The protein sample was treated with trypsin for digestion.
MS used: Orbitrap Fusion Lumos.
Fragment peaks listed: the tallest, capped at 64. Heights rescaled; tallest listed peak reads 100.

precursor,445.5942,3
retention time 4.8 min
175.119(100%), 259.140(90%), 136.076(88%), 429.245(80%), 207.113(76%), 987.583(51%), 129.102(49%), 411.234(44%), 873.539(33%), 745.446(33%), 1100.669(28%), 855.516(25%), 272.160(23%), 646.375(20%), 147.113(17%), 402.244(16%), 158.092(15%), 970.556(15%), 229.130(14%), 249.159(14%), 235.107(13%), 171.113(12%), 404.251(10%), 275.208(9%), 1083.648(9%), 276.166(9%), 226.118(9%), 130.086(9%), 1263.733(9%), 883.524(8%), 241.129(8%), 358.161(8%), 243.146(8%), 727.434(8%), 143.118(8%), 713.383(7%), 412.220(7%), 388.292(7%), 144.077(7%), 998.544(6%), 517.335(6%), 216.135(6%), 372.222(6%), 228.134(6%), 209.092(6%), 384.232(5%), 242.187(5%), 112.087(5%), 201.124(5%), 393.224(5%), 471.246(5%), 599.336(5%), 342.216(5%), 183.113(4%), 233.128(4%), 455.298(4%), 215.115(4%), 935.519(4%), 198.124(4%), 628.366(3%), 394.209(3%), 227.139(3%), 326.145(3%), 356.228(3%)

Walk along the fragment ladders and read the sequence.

Given a precursor m/z of 445.5942 and a charge of 3+, the neutral mass equals 1333.761 Da.

y ladder as read from the C-terminus, with water plus a proton (19.018) as the base:
y1 147.113: +128.095 = K
y2 275.208: +128.095 = K
y3 388.292: +113.084 = L/I
y4 517.335: +129.043 = E
y5 646.375: +129.040 = E
y6 745.446: +99.071 = V
y7 873.539: +128.093 = K
y8 987.583: +114.044 = N
y9 1100.669: +113.086 = L/I
y10 1263.733: +163.064 = Y
Going from the last y ion to the whole peptide (MH+): 71.04 = A

The match is the peptide AYINKVEELKK. Its calculated mass is 1333.761 Da. Note that the steps do not separate L from I.

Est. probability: 0.99
Peak labels:
- 136.076: imm Y
- 207.113: a2
- 987.583: y8
- 129.102: y1-18
- 873.539: y7
- 745.446: y6
- 1100.669: y9
- 646.375: y5
- 147.113: y1
- 970.556: y8-17
- 235.107: b2
- 275.208: y2
- 1083.648: y9-17
- 130.086: y1-17
- 1263.733: y10
- 358.161: int(VEE)
- 243.146: int(NK)
- 727.434: y6-18
- 388.292: y3
- 517.335: y4
- 228.134: int(IN)
- 242.187: int(LK)
- 471.246: int(VEEL)
- 342.216: int(NKV)
- 455.298: int(INKV)
- 628.366: y5-18
- 356.228: int(INK)